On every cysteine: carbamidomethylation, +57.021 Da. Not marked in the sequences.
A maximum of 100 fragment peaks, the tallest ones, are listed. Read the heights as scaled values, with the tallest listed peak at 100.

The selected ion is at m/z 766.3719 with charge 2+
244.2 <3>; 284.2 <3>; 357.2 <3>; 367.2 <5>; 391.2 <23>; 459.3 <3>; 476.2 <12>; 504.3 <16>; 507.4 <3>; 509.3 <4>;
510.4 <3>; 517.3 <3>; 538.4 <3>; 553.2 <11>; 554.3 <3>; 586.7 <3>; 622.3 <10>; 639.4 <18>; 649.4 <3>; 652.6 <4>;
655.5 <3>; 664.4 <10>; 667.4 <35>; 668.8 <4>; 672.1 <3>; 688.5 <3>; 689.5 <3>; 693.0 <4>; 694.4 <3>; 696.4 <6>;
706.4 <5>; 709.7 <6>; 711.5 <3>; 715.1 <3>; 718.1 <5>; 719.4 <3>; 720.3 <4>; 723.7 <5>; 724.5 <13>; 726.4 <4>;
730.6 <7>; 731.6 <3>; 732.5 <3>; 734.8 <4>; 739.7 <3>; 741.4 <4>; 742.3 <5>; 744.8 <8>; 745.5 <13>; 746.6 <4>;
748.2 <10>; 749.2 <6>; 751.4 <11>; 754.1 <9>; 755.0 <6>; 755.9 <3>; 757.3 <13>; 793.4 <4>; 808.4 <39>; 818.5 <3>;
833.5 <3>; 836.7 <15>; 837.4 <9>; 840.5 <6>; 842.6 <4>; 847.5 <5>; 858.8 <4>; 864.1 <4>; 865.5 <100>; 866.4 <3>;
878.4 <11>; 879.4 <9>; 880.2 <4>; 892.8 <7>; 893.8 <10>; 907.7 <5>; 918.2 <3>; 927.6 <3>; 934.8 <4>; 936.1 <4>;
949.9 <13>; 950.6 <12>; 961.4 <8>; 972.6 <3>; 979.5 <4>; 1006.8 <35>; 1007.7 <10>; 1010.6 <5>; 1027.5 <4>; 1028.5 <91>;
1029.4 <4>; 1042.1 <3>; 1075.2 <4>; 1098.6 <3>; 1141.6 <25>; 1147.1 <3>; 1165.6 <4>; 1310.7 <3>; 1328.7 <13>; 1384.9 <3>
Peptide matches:
#1 FGWLYGPGTWYGK [very strong, 99%]
Formula: C78H98N16O17 | Matched intensity: 55% | Species: Staphylococcus aureus
Explained peaks:
y3 +YGK 367.2
y4 +W 553.2
y7 +PGT 808.4
y8 +G 865.5
y9 +Y 1028.5
y10 +L 1141.6
y11++ +W 664.4
b3 +FGW 391.2
b4 +L 504.3
b5 +Y 667.4
b6 +G 724.5
b8 +PG 878.4
b9 +T 979.5
b10 +W 1165.6
b11 +Y 1328.7
y6-NH3 694.4
y8-H2O 847.5
b5-H2O 649.4
b6-H2O 706.4
b9-H2O 961.4
a4 476.2
a5 639.4
a6 696.4
precursor-H2O++ 757.3
y4 isotope 554.3
y8 isotope 866.4
y9 isotope 1029.4

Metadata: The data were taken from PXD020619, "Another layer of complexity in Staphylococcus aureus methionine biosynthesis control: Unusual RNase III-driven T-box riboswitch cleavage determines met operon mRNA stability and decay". The origin of the sample is Staphylococcus aureus subsp. aureus str. Newman. The sample: strain: Newman; material: cells; medium: chemically defined medium without methionine; treatment: methionine addition after methionine deprivation; dose: 10 mM methionine; time: 60 min after methionine addition; method: Orbitrap Elite, label-free. The enzyme used for digestion was trypsin. The spectra were recorded with CID fragmentation. The fragment scans are low resolution (about ±0.5 m/z).